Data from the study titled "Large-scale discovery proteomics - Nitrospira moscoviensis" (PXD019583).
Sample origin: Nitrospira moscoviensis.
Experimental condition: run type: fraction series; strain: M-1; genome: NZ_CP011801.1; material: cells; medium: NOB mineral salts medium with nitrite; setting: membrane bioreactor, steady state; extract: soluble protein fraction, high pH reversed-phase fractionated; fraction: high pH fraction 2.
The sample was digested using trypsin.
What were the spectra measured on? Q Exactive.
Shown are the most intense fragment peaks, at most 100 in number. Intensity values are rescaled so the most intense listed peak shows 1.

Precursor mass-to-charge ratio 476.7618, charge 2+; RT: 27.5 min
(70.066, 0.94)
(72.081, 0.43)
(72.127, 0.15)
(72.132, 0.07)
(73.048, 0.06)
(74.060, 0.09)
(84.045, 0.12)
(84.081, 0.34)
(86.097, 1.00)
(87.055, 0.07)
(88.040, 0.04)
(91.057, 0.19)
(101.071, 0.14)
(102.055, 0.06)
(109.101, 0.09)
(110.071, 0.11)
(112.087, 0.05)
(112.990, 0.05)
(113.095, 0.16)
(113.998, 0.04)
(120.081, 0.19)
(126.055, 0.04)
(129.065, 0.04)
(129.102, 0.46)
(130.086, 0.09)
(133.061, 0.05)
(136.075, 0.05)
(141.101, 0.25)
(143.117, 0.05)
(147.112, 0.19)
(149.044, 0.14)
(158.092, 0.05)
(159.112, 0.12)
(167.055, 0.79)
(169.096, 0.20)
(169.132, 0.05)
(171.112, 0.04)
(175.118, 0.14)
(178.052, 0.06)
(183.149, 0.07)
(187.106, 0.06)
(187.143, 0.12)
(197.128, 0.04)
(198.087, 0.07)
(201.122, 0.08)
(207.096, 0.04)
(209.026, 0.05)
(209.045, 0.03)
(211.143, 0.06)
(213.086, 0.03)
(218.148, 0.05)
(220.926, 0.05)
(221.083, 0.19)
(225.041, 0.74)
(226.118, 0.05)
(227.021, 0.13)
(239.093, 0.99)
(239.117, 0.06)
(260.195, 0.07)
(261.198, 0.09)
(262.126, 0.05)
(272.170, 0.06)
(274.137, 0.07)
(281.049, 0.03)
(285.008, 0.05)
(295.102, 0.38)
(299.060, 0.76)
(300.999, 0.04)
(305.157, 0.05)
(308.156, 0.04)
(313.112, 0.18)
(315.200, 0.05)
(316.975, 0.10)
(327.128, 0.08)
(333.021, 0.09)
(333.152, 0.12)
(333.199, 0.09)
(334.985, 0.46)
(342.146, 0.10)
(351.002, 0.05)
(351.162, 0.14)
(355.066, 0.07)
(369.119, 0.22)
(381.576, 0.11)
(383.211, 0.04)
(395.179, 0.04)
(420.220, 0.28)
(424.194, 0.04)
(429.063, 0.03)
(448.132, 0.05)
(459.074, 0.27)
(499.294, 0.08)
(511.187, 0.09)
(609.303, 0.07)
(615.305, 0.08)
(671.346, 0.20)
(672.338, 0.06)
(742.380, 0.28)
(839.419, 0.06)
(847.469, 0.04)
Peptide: IPAGDNLPR
Reliability: 0.99
PTMs: none
Theoretical neutral mass: 951.5138 Da
Explained intensity: 22%
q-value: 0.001
Protein's organism: Nitrospira moscoviensis
Precursor neutral mass: 951.509 Da
Residues whose order the peaks leave open: G4-D5, N6-L7
Peak labels:
175.12: y1
272.17: y2
499.29: y4
671.35: y6
742.38: y7
420.22: y8^2
211.14: b2
158.09: y1-17
183.15: a2
226.12: internal PAG
70.07: imm. P
86.10: imm. L/I
87.06: imm. N
88.04: imm. D
112.09: imm. R-17